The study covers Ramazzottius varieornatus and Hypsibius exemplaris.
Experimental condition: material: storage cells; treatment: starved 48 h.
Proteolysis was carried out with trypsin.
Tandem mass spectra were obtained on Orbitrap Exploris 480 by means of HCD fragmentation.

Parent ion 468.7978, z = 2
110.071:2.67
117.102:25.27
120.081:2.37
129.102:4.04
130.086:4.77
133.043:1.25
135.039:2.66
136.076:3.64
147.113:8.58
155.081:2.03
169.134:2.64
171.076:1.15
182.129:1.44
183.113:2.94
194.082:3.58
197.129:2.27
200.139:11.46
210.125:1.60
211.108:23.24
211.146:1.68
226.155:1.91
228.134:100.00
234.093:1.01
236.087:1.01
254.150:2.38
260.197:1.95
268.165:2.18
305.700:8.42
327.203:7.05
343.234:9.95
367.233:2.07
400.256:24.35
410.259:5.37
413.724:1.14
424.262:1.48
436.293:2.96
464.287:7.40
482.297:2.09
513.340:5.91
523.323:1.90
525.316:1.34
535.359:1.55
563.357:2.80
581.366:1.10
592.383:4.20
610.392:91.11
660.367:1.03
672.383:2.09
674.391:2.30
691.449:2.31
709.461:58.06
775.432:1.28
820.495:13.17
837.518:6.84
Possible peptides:
* VQVPLGPVK (confidence 99%)
Modifications: none
Elemental formula: C44H77N11O11
Monoisotopic mass: 935.5804 Da
Mass error: +0.7 ppm
Backbone bonds with an ion: 7 of 8
Protein's organism: Ramazzottius varieornatus
Specificity: one end was not made by the enzyme
Order taken from the database: P7-V8
Fragment assignments: y1+ at 147.113 | y3+ at 343.234 | y4+ at 400.256 | y5+ at 513.340 | y6+ at 610.392 | y6++ at 305.700 | y7+ at 709.461 | y8+ at 837.518 | b2+ at 228.134 | b3+ at 327.203 | y1-H2O+ at 129.102 | y1-NH3+ at 130.086 | y8-NH3+ at 820.495 | b2-H2O+ at 210.125 | b2-NH3+ at 211.108 | b7-NH3+ at 674.391 | a2+ at 200.139 | int GP at 155.081 | int VP-CO at 169.134 | int VP at 197.129 | int PL at 211.146 | int GPV at 254.150 | int PLG at 268.165 | int VPLG at 367.233 | int PLGPV at 464.287